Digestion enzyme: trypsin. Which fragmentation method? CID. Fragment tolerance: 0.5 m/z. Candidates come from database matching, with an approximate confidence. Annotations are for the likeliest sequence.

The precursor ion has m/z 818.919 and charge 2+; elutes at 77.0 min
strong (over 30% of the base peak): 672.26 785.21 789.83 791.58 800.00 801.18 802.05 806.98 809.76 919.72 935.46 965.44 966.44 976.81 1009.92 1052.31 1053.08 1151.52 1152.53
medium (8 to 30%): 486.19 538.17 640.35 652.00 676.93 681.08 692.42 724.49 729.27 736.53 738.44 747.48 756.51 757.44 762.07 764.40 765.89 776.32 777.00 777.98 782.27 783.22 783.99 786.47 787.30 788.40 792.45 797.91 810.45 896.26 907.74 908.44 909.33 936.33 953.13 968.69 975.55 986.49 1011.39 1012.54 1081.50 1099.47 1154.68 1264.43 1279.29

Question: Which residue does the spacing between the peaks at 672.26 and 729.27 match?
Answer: They sit 57.01 apart, and that matches glycine (G) (residue mass 57.02).

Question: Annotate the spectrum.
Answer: 538.17 is y4 | 764.40 is y6 | 908.44 is y8 | 965.44 is y9 | 1151.52 is y10 | 1264.43 is y11 | 486.19 is b5 | 672.26 is b6 | 729.27 is b7 | 786.47 is b8 | 986.49 is b10 | 1099.47 is b11 | 1081.50 is b11-H2O | 809.76 is prec-H2O²⁺ | 909.33 is y8 M+1 | 966.44 is y9 M+1 | 1152.53 is y10 M+1

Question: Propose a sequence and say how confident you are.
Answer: GDSLLWGGSLIEYAR - 99%